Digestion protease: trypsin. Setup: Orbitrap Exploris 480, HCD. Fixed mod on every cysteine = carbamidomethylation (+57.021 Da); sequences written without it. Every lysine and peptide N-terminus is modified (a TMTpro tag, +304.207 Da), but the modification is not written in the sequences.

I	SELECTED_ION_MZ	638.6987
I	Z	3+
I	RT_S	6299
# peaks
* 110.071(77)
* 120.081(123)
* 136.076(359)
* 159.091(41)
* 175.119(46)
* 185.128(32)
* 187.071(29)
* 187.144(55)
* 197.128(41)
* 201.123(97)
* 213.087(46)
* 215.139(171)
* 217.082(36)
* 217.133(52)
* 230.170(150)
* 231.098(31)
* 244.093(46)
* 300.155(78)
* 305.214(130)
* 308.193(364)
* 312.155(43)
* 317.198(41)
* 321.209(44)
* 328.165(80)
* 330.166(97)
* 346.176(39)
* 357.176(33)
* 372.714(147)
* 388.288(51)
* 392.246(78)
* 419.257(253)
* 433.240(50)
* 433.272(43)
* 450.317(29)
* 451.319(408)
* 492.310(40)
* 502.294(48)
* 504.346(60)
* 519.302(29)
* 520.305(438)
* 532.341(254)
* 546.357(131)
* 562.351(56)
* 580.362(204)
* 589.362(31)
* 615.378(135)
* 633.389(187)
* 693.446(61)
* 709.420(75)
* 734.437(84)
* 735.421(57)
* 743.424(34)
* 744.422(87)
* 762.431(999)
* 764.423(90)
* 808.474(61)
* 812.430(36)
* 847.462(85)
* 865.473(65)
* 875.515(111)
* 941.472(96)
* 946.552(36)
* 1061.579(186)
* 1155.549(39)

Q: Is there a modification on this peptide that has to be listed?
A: None to report.

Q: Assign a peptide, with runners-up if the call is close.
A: SQPFTLQDLEK
Probability: 99%

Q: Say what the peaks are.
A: 451.32 is y1, 580.36 is y2, 693.45 is y3, 808.47 is y4, 392.25 is b1, 520.31 is b2, 764.42 is b4, 865.47 is b5, 562.35 is y2-18, 502.29 is b2-18, 847.46 is b5-18, 492.31 is a2, 589.36 is a3, 328.17 is int(PFT-18), 346.18 is int(PFT), 357.18 is int(LQD), 120.08 is imm(F), 305.21 is tag ion

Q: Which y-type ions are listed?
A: y1, y2, y3 and y4.

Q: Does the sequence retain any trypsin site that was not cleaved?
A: No.

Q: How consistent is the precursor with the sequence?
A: The error is -0.7 ppm relative to the theoretical m/z of 638.6991.

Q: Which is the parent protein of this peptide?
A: Midasin (MDN1, Q9NU22), residues 2478 to 2488.